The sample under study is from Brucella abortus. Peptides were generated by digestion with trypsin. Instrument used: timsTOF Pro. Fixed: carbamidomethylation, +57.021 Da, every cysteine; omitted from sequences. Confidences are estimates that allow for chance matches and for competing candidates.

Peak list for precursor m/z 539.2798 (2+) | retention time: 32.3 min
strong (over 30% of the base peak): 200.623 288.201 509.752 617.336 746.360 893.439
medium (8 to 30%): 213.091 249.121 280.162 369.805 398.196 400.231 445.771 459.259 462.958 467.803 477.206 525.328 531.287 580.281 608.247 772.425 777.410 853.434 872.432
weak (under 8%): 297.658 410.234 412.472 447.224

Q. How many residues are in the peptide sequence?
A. 9 residues long.

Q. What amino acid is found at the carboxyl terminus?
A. It is arginine (R).

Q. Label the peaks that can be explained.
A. 288.20 (y2), 617.34 (y5), 746.36 (y6), 893.44 (y7), 447.22 (y7^2+)

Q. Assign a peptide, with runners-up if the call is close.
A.
#1 ALFEEAEIR (almost certain)

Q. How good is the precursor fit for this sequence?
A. The calculated value is m/z 539.2824, and the resulting error is -4.8 ppm.

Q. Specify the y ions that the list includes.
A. y2, y5, y6 and y7.

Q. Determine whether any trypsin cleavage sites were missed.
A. No missed sites.

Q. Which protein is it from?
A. Chromosome partition protein Smc (smc, Q57EM4), residues 368 to 376.